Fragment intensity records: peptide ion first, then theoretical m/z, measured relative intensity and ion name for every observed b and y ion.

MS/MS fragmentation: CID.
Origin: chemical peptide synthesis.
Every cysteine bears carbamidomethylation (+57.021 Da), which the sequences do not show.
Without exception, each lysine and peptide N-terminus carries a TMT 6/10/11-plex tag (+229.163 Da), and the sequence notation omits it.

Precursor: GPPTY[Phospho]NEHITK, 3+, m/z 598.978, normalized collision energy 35
287.1917	8	b1
295.7074	1	y3^2
364.2368	15	y4^2
376.2757	21	y1
384.2444	2	b2
428.7581	3	y5^2
477.3234	100	y2
481.2972	1	b3
485.7796	6	y6^2
582.3448	13	b4
590.4075	63	y3
603.2631	35	b8^2
607.2944	1	y7^2
659.8052	30	b9^2
706.3447	3	y9^2
710.3290	7	b10^2
727.4664	10	y4
754.8710	19	y10^2
825.3745	7	b5
856.5090	1	y5
939.4175	9	b6
1068.4601	24	b7

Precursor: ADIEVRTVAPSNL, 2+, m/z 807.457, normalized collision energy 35
246.1448	4	y2
301.2073	11	b1
333.1768	2	y3
416.2343	100	b2
429.2456	2	y8^2
430.2296	33	y4
457.2689	15	b6^2
501.2667	13	y5
507.7927	4	b7^2
529.3184	17	b3
543.3011	7	y10^2
557.3269	13	b8^2
592.8455	24	b9^2
641.3718	15	b10^2
657.3566	4	y12^2
658.3609	80	b4
701.3828	2	y7
741.9093	9	b12^2
757.4293	24	b5
857.4839	9	y8
913.5305	7	b6
956.5524	63	y9
1085.5950	17	y10
1113.6465	11	b8
1184.6836	28	b9
1198.6790	30	y11
1313.7059	7	y12
1368.7684	4	b11

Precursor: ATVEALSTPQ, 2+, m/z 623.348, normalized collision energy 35
244.1292	63	y2
345.1768	7	y3
432.2089	5	y4
501.3234	2	b3
545.2930	2	y5
630.3660	1	b4
701.4031	2	b5
814.4872	15	b6
901.5192	11	b7
1002.5669	100	b8

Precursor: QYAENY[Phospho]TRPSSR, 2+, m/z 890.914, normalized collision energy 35
262.1510	3	y2
358.2288	45	b1
446.2358	42	y4
473.7108	2	y7^2
521.2921	49	b2
592.3292	39	b3
595.2535	2	y9^2
602.3369	9	y5
630.7721	1	y10^2
668.3002	12	b8^2
703.3846	18	y6
712.3037	14	y11^2
716.8266	4	b9^2
721.3718	100	b4
760.3427	7	b10^2
803.8586	40	b11^2
835.4147	48	b5
946.4142	21	y7
1060.4572	64	y8
1078.4445	12	b6
1179.4921	6	b7
1189.4998	20	y9
1260.5369	36	y10
1335.5931	34	b8
1423.6002	39	y11
1519.6780	2	b10
1606.7100	7	b11

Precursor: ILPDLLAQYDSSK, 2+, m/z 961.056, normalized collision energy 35
343.2543	26	b1
376.2757	6	y1
456.3383	45	b2
463.3078	5	y2
550.3398	49	y3
665.3668	11	y4
668.4180	51	b4
733.3904	3	y11^2
781.5021	18	b5
789.9325	5	y12^2
828.4301	18	y5
894.5862	24	b6
965.6233	3	b7
1027.5258	31	y7
1093.6819	11	b8
1140.6099	17	y8
1253.6938	55	y9
1256.7452	6	b9
1368.7208	4	y10
1371.7721	43	b10
1458.8042	3	b11
1465.7736	100	y11
1545.8362	2	b12
1578.8577	27	y12